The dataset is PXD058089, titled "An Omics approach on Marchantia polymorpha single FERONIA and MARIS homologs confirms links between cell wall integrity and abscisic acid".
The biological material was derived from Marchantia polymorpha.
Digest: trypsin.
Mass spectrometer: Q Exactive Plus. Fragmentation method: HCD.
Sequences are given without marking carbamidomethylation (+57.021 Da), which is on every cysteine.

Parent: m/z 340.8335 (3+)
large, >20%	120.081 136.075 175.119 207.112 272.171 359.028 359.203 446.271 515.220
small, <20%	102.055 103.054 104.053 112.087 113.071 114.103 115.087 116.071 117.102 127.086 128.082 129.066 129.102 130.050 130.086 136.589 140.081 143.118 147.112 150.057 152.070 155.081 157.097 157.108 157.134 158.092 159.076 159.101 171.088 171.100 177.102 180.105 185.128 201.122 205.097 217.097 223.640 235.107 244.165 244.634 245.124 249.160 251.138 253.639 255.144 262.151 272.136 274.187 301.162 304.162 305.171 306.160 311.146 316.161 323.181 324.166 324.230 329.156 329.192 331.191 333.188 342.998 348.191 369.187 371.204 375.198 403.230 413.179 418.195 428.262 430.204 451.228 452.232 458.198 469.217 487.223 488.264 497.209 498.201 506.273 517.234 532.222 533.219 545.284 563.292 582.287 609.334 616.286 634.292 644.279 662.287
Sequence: RDGEGFSPR 0.99
Molecular formula: C42H65N15O15
Calculated monoisotopic mass: 1019.4785 Da
Mass error: +0.2 ppm
Explained intensity: 59%
Bond coverage: 7 of 8
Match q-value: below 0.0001
Protein match: RRM domain-containing protein (AXG93_4225s1560, A0A176WTC8)
Measured neutral mass: 1019.479 Da
Residues whose order the peaks leave open: R1-D2
Fragment ions:
  120.08 Imm-F
  207.11 int(FS-CO)
  359.20 y3
  175.12 y1
  515.22 b5
  272.17 y2
  329.16 b3
  458.20 b4
  235.11 int(FS)
  102.06 Imm-E
  563.29 y5
  430.20 a4
  497.21 b5-H2O
  177.10 int(GF-CO)
  487.22 a5
  506.27 y4
  112.09 Imm-R-NH3
  158.09 y1-NH3
  255.14 y2-NH3
  136.59 y2++
  272.14 b2
  662.29 b6
  634.29 a6
  301.16 a3
  180.11 y3++
  245.12 y4-NH3++
  311.15 b3-H2O
  171.10 y3-H2O++
  488.26 y4-H2O
  205.10 int(GF)
  157.11 y1-H2O
  545.28 y5-H2O
  217.10 int(FS-H2O)
  644.28 b6-H2O
  253.64 y4++
  244.63 y4-H2O++